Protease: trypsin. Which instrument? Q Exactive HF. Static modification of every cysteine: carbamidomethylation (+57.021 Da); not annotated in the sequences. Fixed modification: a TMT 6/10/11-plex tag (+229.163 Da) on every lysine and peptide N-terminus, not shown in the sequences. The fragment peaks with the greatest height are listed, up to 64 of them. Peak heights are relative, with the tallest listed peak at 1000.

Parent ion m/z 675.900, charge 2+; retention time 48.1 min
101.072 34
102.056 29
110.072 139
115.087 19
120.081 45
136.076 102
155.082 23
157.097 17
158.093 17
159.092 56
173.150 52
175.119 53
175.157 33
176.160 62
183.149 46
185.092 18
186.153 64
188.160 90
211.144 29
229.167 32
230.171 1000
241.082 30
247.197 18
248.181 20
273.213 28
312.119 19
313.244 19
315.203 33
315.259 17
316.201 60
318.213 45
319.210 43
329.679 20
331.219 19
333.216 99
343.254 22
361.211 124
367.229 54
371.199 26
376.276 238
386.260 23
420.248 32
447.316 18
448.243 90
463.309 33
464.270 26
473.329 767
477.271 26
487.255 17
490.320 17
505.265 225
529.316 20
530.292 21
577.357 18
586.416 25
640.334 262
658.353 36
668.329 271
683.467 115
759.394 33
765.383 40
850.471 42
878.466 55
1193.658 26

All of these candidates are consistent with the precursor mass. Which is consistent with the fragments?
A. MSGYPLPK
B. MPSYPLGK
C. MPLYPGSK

The answer is A.

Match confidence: very high, 99%
Assigned peaks: 136.076: immonium Y, 183.149: int PL-CO, 211.144: int PL, 230.171: tag ion, 333.216: a1, 361.211: b1, 376.276: y1, 420.248: a2, 448.243: b2, 473.329: y2, 477.271: a3, 487.255: b3-H2O, 505.265: b3, 586.416: y3, 640.334: a4, 668.329: b4, 683.467: y4, 765.383: b5, 850.471: a6, 878.466: b6